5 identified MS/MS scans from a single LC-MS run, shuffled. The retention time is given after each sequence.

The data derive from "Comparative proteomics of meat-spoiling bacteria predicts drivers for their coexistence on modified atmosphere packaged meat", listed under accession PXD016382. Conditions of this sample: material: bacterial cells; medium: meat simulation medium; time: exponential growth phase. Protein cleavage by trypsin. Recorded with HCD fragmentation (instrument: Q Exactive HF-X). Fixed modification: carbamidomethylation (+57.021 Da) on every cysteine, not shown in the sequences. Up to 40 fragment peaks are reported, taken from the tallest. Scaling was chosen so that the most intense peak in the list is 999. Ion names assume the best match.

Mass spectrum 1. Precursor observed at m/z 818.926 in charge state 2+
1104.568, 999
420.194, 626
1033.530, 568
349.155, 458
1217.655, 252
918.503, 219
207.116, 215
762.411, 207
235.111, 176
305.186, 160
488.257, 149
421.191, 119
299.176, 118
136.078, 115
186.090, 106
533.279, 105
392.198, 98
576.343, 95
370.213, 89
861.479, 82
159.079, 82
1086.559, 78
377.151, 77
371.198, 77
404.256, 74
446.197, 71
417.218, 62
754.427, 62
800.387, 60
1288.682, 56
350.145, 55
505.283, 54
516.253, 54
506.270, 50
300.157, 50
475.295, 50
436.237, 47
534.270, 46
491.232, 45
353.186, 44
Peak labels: 305.186: y3 +SAK | 404.256: y4 +V | 475.295: y5 +A | 576.343: y6 +T | 762.411: y8 +GE | 861.479: y9 +V | 918.503: y10 +G | 1033.530: y11 +N(+0.98) | 1104.568: y12 +A | 1217.655: y13 +I | 1288.682: y14 +A | 235.111: b2 +AY | 349.155: b3 +N | 420.194: b4 +A | 533.279: b5 +I | 1086.559: y12-H2O | 516.253: b5-NH3 | 207.116: a2 | 392.198: a4 | 505.283: a5 | 159.079: int SA | 186.090: int NA | 299.176: int NAI | 300.157: int IAN(+0.98) | 370.213: int NAIA | 371.198: int AIAN(+0.98) | 136.078: Y immonium
Suggested sequence: AYNAIAN(+0.98)GVGETAVSAK
Match probability: 99%
Alternatives: none
tR = 39.6 min

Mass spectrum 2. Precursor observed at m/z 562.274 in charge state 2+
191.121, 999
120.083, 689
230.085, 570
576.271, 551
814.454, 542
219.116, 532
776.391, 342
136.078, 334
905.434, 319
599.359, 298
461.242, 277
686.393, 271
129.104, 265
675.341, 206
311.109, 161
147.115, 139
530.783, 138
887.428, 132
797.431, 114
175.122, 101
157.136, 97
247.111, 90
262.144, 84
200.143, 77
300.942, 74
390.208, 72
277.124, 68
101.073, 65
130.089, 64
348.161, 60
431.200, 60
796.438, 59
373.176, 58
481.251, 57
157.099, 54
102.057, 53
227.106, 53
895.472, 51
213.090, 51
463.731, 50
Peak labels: 147.115: y1 +K | 262.144: y2 +D | 390.208: y3 +Q | 461.242: y4 +A | 576.271: y5 +N(+0.98) | 675.341: y6 +V | 776.391: y7 +T | 905.434: y8 +E | 219.116: b2 +AF | 348.161: b3 +E | 129.104: y1-H2O | 130.089: y1-NH3 | 373.176: y3-NH3 | 887.428: y8-H2O | 431.200: b4-H2O | 191.121: a2 | 277.124: int FE | 101.073: Q immonium | 102.057: E immonium | 120.083: F immonium
Suggested sequence: AFETVN(+0.98)AQDK
Match probability: 99%
Alternatives: none
tR = 31.1 min

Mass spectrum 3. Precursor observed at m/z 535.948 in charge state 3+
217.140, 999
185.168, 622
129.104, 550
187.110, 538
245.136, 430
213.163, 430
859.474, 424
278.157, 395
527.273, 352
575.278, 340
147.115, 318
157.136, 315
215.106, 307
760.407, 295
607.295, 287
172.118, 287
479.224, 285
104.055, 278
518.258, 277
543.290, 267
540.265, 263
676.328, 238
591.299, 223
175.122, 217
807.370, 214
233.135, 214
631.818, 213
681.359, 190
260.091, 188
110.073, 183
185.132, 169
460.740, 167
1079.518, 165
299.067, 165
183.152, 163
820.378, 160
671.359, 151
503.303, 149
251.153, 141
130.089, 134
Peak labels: 175.122: y1 +R | 607.295: y5 | 460.740: y8++ +GQK | 518.258: y9++ +N(+0.98) | 575.278: y10++ +N | 631.818: y11++ +L | 681.359: y12++ +V | 245.136: b2 +MI | 217.140: a2 | 104.055: M immonium
Suggested sequence: MIVLNN(+0.98)GQKPM(+15.99)STR
Match probability: 95%
Alternatives: none
tR = 34.0 min

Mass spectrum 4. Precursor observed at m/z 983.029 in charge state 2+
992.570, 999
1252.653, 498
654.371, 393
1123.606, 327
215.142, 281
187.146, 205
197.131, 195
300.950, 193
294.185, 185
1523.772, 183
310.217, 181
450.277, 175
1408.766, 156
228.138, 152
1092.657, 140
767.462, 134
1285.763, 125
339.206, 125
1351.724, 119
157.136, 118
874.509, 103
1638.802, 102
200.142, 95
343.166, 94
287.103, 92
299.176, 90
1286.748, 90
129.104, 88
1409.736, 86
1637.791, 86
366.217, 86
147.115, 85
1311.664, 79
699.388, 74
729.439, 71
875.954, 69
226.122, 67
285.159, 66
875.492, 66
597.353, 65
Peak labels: 147.115: y1 +K | 294.185: y2 +F | 450.277: y4 +GV | 597.353: y5 +F | 654.371: y6 +G | 767.462: y7 +I | 992.570: y9 +PQ | 1123.606: y10 +M | 1252.653: y11 +E | 1351.724: y12 +V | 1408.766: y13 +G | 1523.772: y14 +N(+0.98) | 875.954: y16++ +LN | 215.142: b2 +IT | 1311.664: b12 | 129.104: y1-H2O | 197.131: b2-H2O | 310.217: b3-H2O | 187.146: a2 | 200.142: int LN-CO | 226.122: int PQ | 228.138: int LN | 287.103: int NN(+0.98)G | 299.176: int QIG | 339.206: int PQI | 343.166: int LNN(+0.98)
Suggested sequence: ITLNN(+0.98)GVEMPQIGFGVFK
Match probability: 95%
Alternatives: none
tR = 63.1 min

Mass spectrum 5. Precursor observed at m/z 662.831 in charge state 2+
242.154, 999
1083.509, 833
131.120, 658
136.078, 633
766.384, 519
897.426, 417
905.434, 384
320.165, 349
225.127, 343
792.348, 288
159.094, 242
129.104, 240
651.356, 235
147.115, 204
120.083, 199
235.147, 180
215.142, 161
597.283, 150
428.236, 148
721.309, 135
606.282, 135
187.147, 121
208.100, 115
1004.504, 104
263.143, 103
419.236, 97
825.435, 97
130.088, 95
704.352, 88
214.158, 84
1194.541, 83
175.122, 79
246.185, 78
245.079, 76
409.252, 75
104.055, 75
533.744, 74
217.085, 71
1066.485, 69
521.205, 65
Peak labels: 147.115: y1 +K | 246.185: y2 +V | 409.252: y3 +Y | 651.356: y5 +NQ | 766.384: y6 +N(+0.98) | 897.426: y7 +M | 1083.509: y8 +W | 242.154: b2 +LQ | 428.236: b3 +W | 129.104: y1-H2O | 130.088: y1-NH3 | 1066.485: y8-NH3 | 533.744: y8-NH3++ | 1194.541: y9-NH3 | 225.127: b2-NH3 | 214.158: a2 | 235.147: int YV-CO | 263.143: int YV | 521.205: int N(+0.98)NQY | 104.055: M immonium | 136.078: Y immonium | 159.094: W immonium
Suggested sequence: LQWMN(+0.98)NQYVK
Match probability: 95%
Alternatives: none
tR = 46.6 min